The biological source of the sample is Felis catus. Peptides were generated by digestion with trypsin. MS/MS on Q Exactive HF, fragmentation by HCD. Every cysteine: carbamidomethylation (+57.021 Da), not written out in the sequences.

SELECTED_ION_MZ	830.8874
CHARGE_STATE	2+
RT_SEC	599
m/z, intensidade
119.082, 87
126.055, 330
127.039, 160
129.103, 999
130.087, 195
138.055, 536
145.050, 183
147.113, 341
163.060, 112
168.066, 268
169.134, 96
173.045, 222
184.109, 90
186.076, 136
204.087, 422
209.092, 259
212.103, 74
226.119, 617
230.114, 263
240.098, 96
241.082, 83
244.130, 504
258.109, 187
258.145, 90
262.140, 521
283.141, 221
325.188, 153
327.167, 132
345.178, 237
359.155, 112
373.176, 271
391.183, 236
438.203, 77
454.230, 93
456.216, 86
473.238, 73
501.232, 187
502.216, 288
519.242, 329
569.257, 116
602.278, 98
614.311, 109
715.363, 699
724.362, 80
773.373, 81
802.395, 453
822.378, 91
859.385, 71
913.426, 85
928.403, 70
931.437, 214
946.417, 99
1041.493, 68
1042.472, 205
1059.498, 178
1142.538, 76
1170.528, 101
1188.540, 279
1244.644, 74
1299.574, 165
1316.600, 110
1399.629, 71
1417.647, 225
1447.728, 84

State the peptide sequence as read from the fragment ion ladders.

Neutral precursor mass: 1659.760 Da, from m/z 830.8874 at charge 2+.

y series, read from the C-terminus, starting from water plus a proton (19.018):
y1 147.113: +128.095 = K
y2 262.140: +115.027 = D
y3 391.183: +129.043 = E
y4 519.242: +128.059 = Q
y6 715.363: +196.121 = a gap that could be P + V
y7 802.395: +87.032 = S
y8 931.437: +129.042 = E
y9 1059.498: +128.061 = Q
y10 1188.540: +129.042 = E
y11 1316.600: +128.060 = Q
y12 1417.647: +101.047 = T
Step from the final y ion to the whole peptide (MH+): 243.12 = a gap that could be D + K, or G + W, or R + S

b series from the N-terminal end, starting value H+ (1.007):
b2 244.130: +243.123 = a gap that could be D + K, or R + S
b3 345.178: +101.048 = T
b4 473.238: +128.060 = Q
b5 602.278: +129.040 = E
b7 859.385: +257.107 = a gap that could be A + W, or E + Q
b8 946.417: +87.032 = S
b10 1142.538: +196.121 = a gap that could be P + V
b12 1399.629: +257.091 = a gap that could be C(+57.02) + P, or E + Q
Last b ion to MH+ minus water: 243.13 = a gap that could be D + K, or R + S

From these steps alone: <243.123>TQEQES<196.121>QEDK.

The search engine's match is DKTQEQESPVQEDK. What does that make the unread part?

- DK: calculated 243.122, observed 243.123
- PV: calculated 196.121, observed 196.121
Total: 1659.759 Da calculated, 1659.760 Da from the precursor.

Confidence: almost certain, 99%
Identified fragments: 147.11 y1, 262.14 y2, 391.18 y3, 519.24 y4, 715.36 y6, 802.40 y7, 931.44 y8, 1059.50 y9, 1188.54 y10, 1316.60 y11, 1417.65 y12, 773.37 y13(2+), 244.13 b2, 345.18 b3, 473.24 b4, 602.28 b5, 859.39 b7, 946.42 b8, 1142.54 b10, 1399.63 b12, 129.10 y1-18, 130.09 y1-17, 373.18 y3-18, 501.23 y4-18, 502.22 y4-17, 913.43 y8-18, 1041.49 y9-18, 1042.47 y9-17, 1170.53 y10-18, 1299.57 y11-17, 226.12 b2-18, 327.17 b3-18, 928.40 b8-18, 822.38 precursor-17(2+), 212.10 int(TQ-18), 230.11 int(TQ), 240.10 int(QE-18), 258.11 int(QE), 325.19 int(PVQ), 359.16 int(TQE), 454.23 int(PVQE), 569.26 int(PVQED)